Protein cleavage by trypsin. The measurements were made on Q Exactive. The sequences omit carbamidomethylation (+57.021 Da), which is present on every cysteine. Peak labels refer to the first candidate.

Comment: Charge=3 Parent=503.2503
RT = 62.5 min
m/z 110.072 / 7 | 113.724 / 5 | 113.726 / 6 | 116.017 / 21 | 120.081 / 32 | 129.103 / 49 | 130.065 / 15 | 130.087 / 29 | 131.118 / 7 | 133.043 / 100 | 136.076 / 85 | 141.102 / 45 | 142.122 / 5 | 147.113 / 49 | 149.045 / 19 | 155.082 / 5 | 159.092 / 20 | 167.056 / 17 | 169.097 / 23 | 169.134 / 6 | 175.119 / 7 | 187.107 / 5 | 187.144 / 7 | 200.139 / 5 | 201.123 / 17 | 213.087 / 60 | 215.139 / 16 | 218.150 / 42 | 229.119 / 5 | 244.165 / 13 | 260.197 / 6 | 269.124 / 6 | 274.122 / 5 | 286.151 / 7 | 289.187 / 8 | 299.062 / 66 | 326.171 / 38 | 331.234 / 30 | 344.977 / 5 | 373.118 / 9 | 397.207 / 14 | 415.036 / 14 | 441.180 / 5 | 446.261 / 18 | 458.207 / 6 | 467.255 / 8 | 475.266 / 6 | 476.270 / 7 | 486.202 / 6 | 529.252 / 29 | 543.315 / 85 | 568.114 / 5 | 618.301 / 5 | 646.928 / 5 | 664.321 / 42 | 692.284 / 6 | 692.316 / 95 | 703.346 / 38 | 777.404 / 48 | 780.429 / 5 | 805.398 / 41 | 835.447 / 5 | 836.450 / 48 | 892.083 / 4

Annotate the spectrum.
y1-H2O+ (129.103), y1-NH3+ (130.087), Imm-C(cam) (133.043), Imm-Y (136.076), y1+ (147.113), Imm-W (159.092), y2-H2O+ (200.139), y2-NH3+ (201.123), int. PD (213.087), y2+ (218.150), int. DI (229.119), b2-NH3+ (269.124), int. IC (274.122), b2+ (286.151), int. PDI (326.171), y3+ (331.234), int. CPD (373.118), int. PDIA (397.207), y4+ (446.261), int. ICPD (486.202), b4+ (529.252), y5+ (543.315), a5+ (664.321), b5+ (692.316), y6+ (703.346), a6+ (777.404), b6+ (805.398)

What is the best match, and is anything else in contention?
ERWGYICPDIAK
Match probability: 0.99

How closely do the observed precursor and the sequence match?
Using the theoretical m/z of 503.2503, one obtains an error of +0.1 ppm.

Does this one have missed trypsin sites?
The chain stayed uncut after R2, which makes 1.

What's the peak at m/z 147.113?
m/z 147.113, ion y1+, the last residue (K), charge 1+.

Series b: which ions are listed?
b2, b4, b5 and b6.